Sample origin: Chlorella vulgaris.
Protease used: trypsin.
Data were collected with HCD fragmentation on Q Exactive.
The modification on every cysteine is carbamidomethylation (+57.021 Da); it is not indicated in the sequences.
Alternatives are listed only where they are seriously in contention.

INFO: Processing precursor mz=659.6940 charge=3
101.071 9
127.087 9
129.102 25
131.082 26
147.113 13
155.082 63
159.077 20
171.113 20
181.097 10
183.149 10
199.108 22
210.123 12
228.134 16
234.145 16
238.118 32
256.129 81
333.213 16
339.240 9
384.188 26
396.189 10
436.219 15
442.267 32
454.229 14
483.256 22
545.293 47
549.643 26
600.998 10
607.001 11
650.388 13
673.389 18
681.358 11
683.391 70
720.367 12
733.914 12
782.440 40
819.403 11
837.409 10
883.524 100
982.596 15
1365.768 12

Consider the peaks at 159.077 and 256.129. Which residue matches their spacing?
Observed 97.052, residue mass 97.053, matched to proline (P).

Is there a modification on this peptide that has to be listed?
Modifications to report: none.

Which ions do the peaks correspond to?
y(1) (147.113) | y(2) (234.145) | y(3) (333.213) | y(5) (545.293) | y(6) (673.389) | y(8) (883.524) | y(8)++ (442.267) | y(9) (982.596) | y(13) (1365.768) | y(13)++ (683.391) | y(14)++ (733.914) | y(15)++ (782.440) | y(18)+++ (607.001) | b(2) (159.077) | b(3) (256.129) | y(1)-H2O (129.102) | b(3)-H2O (238.118) | b(5)-H2O (396.189) | a(2) (131.082) | a(3) (228.134) | internal PG-CO (127.087) | internal PG (155.082) | internal TP-CO (171.113) | internal TP-H2O (181.097) | internal TP (199.108) | internal PIK (339.240) | internal PSAQ (384.188) | internal PGTPT (454.229) | internal PSAQV (483.256) | internal PIKPDV (650.388) | immonium Q (101.071)

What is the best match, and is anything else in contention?
SAPGTPTPSAQVPIKPDVSK
P(correct): 99%